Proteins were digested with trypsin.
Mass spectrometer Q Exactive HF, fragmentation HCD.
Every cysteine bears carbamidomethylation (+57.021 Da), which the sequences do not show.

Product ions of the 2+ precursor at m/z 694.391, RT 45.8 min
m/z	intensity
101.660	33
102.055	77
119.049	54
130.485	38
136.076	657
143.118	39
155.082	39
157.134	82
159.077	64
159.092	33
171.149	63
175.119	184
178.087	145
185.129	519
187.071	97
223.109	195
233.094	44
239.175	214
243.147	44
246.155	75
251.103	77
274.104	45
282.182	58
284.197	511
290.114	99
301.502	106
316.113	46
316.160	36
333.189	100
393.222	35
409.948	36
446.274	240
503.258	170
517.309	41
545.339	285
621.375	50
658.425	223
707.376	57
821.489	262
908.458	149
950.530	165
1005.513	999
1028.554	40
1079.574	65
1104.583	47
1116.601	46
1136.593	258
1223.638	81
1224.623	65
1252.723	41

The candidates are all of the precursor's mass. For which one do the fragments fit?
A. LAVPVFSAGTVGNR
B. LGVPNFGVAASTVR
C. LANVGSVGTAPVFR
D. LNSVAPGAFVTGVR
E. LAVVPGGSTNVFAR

E fits best.

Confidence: secure
Ions assigned:
mz,ion
157.134,a2
175.119,y1
185.129,b2
246.155,y2
284.197,b3
393.222,y3
503.258,y10^2
707.376,y6
908.458,y9
1005.513,y10
1104.583,y11
Likely co-fragmented peptide: YSGEEYLVLSAR, charge 2, m/z 693.85; its peaks: b2 251.103, y3 333.189, y4 446.274, y5 545.339, y6 658.425, y7 821.489, y8 950.530, y9 1079.574, y10 1136.593